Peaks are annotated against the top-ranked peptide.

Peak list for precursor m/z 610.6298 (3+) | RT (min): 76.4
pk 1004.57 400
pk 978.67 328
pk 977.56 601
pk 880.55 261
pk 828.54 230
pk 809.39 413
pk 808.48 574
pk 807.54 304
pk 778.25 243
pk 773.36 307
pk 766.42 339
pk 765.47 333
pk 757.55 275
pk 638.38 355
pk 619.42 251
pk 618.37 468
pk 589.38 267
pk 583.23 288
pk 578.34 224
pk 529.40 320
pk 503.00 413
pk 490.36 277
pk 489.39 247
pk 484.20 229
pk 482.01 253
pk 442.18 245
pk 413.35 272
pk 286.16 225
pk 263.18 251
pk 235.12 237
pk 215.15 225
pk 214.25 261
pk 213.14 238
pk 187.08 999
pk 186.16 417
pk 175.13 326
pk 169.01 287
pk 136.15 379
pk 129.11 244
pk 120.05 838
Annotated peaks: 175.13 y1 +R; 490.36 y4 +TIT; 618.37 y6 +GA; 765.47 y7 +F; 880.55 y8 +D; 977.56 y9 +P; 489.39 y9^2+; 214.25 b2 +NV; 442.18 b4 +DL; 589.38 b5 +M[Oxidation]; 778.25 b14^2+; 828.54 b15^2+ +T; 186.16 a2; 120.05 imm F; 136.15 imm Y; 619.42 y6 isotope; 978.67 y9 isotope
Candidates, best first:
#1 NVDLM[Oxidation]YTPDFGATITR: 99%
Mods: oxidation on M5
Chemical formula: C80H124N20O27S
Error: +0.6 ppm
Explained intensity: 44%
Bonds covered: 10 of 15
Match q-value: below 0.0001
Protein match: Sortilin, putative (TGME49_290160, S8F3E1)
Protein positions: 330-345
Taxon: Toxoplasma gondii
Stretches of unproven order: N1-V2, D3-L4, Y6-T7, G11-A12, T13-I14

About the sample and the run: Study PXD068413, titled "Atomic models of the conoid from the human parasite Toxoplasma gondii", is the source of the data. The sample was taken from Toxoplasma gondii. The digestion used trypsin. Acquisition instrument: Orbitrap Eclipse. Low-resolution MS/MS; allow 0.5 m/z on fragment masses.